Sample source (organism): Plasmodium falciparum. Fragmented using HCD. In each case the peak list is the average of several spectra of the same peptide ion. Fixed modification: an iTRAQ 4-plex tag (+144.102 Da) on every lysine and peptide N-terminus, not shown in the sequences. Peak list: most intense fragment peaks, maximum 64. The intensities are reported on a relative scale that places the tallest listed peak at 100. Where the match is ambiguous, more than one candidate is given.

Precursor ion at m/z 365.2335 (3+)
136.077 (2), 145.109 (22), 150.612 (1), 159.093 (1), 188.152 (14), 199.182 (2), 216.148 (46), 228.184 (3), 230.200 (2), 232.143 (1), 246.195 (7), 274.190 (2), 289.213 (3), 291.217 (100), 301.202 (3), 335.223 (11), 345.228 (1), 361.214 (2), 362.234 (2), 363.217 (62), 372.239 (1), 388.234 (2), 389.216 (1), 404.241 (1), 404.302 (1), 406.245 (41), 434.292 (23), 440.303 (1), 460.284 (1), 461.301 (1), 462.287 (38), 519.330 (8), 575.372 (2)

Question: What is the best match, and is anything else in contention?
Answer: AFVLIDK (confidence 0.99)

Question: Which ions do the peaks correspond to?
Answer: 145.109 (tag ion), 188.152 (a1), 216.148 (b1), 274.190 (y1-NH3), 291.217 (y1), 335.223 (a2), 363.217 (b2), 388.234 (y2-H2O), 389.216 (y2-NH3), 406.245 (y2), 434.292 (a3), 462.287 (b3), 519.330 (y3), 575.372 (b4)

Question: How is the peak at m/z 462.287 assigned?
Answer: The peak at m/z 462.287 belongs to b3, i.e. the first 3 residues (AFV), charge 1+.

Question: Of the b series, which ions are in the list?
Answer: b1, b2, b3 and b4.